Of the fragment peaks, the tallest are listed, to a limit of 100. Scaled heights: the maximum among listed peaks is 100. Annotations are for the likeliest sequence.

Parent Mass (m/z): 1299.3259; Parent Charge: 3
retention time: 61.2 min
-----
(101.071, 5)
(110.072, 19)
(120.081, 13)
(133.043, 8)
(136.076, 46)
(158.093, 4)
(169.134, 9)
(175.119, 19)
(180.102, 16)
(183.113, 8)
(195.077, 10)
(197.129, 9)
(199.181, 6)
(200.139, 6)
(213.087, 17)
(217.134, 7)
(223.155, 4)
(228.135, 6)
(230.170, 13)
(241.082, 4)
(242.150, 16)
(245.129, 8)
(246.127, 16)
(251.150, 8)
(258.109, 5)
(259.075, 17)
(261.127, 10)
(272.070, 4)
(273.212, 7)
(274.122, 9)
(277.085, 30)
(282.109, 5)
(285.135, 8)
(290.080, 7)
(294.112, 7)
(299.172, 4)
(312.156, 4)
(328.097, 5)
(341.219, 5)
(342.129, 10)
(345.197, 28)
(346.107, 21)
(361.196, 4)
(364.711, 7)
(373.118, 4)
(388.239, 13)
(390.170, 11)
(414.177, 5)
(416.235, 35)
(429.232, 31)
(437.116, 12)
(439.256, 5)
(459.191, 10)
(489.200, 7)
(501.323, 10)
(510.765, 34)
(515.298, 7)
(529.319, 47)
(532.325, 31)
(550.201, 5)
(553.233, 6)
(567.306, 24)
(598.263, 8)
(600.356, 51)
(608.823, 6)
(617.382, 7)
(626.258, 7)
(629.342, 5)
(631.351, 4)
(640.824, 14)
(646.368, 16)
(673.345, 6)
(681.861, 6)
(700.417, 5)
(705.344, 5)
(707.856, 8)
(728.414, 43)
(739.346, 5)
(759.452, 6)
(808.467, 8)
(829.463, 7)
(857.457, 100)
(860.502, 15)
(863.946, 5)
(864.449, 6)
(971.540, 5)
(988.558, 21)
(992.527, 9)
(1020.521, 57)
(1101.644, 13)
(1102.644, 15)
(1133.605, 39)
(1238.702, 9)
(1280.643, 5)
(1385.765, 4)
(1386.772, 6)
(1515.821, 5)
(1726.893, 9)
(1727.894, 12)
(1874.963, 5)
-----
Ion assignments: 175.119 [y1 +R], 532.325 [y4 +PFL], 646.368 [y5 +N], 759.452 [y6 +L], 860.502 [y7 +T], 988.558 [y8 +Q], 1101.644 [y9 +L], 1238.702 [y10 +H], 1385.765 [y11 +F], 1726.893 [y14 +PDE], 863.946 [y14 2+], 345.197 [b1 +[TMT6plex]-D], 416.235 [b2 +A], 529.319 [b3 +L], 600.356 [b4 +A], 728.414 [b5 +Q], 857.457 [b6 +E], 1020.521 [b7 +Y], 1133.605 [b8 +L], 1280.643 [b9 +M[Oxidation]], 158.093 [y1-NH3], 515.298 [y4-NH3], 629.342 [y5-NH3], 971.540 [y8-NH3], 388.239 [a2], 501.323 [a3], 700.417 [a5], 829.463 [a6], 992.527 [a7], 200.139 [internal-QV-CO], 213.087 [internal-PD], 217.134 [internal-FP-CO], 223.155 [internal-HL-CO], 228.135 [internal-QV], 242.150 [internal-IQ], 245.129 [internal-FP], 246.127 [internal-C[Carbamidomethyl]I-CO], 251.150 [internal-HL], 258.109 [internal-QE], 259.075 [internal-M[Oxidation]E-H2O], 261.127 [internal-LM[Oxidation]], 272.070 [internal-EC[Carbamidomethyl]-H2O], 274.122 [internal-C[Carbamidomethyl]I], 277.085 [internal-M[Oxidation]E], 285.135 [internal-FH], 290.080 [internal-EC[Carbamidomethyl]], 341.219 [internal-IQV], 342.129 [internal-PDE], 390.170 [internal-LM[Oxidation]E], 414.177 [internal-EFH], 437.116 [internal-M[Oxidation]EC[Carbamidomethyl]], 489.200 [internal-FPDE], 550.201 [internal-LM[Oxidation]EC[Carbamidomethyl]], 553.233 [internal-EYLM[Oxidation]], 626.258 [internal-PDEFH], 739.346 [internal-PDEFHL], 101.071 [immonium Q], 110.072 [immonium H], 120.081 [immonium F], 133.043 [immonium C(cam)], 136.076 [immonium Y], 230.170 [tag ion], 864.449 [y14 2+ iso1], 1102.644 [y9 iso1], 1386.772 [y11 iso1], 1727.894 [y14 iso1]
Ranked matches: {"[TMT6plex]-DALAQEYLM[Oxidation]EC[Carbamidomethyl]IIQVFPDEFHLQTLNPFLR": "confident"}
Chemical formula: C175[13C]4H272N41[15N]O51S2 | Error: +0.8 ppm | Cleavages seen: 19 of 29 | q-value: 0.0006 | Source protein: Vacuolar protein sorting-associated protein 35 (Vps35, Q9EQH3)

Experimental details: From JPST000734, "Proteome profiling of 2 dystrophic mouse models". Sample organism: Mus musculus. Conditions of this sample: strain: C57BL/6 background; material: tibialis anterior muscle; health: mixed: healthy and Duchenne muscular dystrophy models; multiplexed genotypes: wild type, mdx, mdx52 (3 mice each); fraction: IEF fraction 22. The proteins were cleaved with trypsin. Fragmentation: HCD; instrument: Q Exactive.